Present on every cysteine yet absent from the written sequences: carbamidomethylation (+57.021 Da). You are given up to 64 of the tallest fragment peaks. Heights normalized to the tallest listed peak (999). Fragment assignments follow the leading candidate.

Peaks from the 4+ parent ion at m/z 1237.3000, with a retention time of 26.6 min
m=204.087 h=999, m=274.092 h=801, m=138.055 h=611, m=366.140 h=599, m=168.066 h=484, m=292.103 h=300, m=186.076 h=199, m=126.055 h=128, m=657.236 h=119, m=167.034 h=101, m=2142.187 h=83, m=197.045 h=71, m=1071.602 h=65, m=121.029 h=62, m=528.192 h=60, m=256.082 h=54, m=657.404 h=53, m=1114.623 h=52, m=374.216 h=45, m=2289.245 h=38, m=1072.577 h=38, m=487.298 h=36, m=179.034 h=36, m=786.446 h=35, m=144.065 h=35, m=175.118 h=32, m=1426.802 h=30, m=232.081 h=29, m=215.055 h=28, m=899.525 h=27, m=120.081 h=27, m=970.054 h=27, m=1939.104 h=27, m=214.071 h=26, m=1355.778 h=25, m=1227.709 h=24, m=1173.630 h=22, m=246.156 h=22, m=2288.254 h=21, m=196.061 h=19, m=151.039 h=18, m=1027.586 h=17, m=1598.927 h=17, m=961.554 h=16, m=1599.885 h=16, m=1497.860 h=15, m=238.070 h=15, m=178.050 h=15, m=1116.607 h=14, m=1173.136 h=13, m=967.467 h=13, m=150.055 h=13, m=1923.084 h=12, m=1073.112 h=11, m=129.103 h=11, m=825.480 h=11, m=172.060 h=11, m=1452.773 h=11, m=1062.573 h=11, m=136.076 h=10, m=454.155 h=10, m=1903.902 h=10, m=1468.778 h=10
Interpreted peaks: y1 +R 175.118, y2 +A 246.156, y3 +Q 374.216, y4 +L 487.298, y6 +GL 657.404, y7 +E 786.446, y8 +L 899.525, y9 +Q 1027.586, y10 +S 1114.623, y11 +L 1227.709, y12 +Q 1355.778, y13 +A 1426.802, y14 +A 1497.860, b8 825.480, HexNAc fragment oxonium 138.055, HexNAc fragment oxonium 144.065, HexNAc-2H2O oxonium 168.066, HexNAc-H2O oxonium 186.076, HexNAc oxonium 204.087, NeuAc-H2O oxonium 274.092, NeuAc oxonium 292.103, HexHexNAc oxonium 366.140, Hex2HexNAc oxonium 528.192, HexHexNAcNeuAc oxonium 657.236, Y0^2 970.054, Y1^2 1071.602, Y2^2 1173.136, Y0 1939.104, Y1 2142.187, Y1+Fuc 2288.254, Y2^2 isotope 1173.630, Y1+Fuc isotope 2289.245
Interpretation: LN(HexNAc5Hex6Fuc1NeuAc3)LTAAQLSQLEGLLQAR
Estimated probability: 90%
Mods: an N-glycan of composition HexNAc5Hex6Fuc1NeuAc3 on N2
Chemical formula: C199H333N33O110
Theoretical neutral mass: 4945.1478 Da
Matched intensity: 85%
Backbone bonds with an ion: 13 of 17

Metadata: Sample conditions: strain: H9c2. The protein sample was treated with trypsin for digestion. Fragmentation was carried out by HCD.